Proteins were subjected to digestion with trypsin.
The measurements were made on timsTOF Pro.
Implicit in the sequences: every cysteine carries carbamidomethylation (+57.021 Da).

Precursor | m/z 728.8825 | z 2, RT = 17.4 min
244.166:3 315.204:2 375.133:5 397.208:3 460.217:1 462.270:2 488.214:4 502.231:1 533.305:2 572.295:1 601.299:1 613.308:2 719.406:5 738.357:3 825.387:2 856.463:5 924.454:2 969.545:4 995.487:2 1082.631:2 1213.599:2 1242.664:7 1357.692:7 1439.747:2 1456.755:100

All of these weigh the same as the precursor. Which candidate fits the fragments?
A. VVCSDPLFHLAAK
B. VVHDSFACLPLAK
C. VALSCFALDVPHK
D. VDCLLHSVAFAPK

(D)
Matches among the b and y ions: 1 for A, 1 for B, 1 for C and 18 for D.

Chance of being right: 0.99
Peak annotations: precursor = 1456.755 | y12 = 1357.692 | y11 = 1242.664 | y8 = 856.463 | b3 = 375.133 | y7 = 719.406 | b4 = 488.214 | y9 = 969.545 | b6 = 738.357 | y2 = 244.166 | b11 = 1213.599 | b9 = 995.487 | y3 = 315.204 | b7 = 825.387 | y5 = 533.305 | b8 = 924.454 | y4 = 462.270 | y10 = 1082.631 | int. DCLL = 502.231 | b5 = 601.299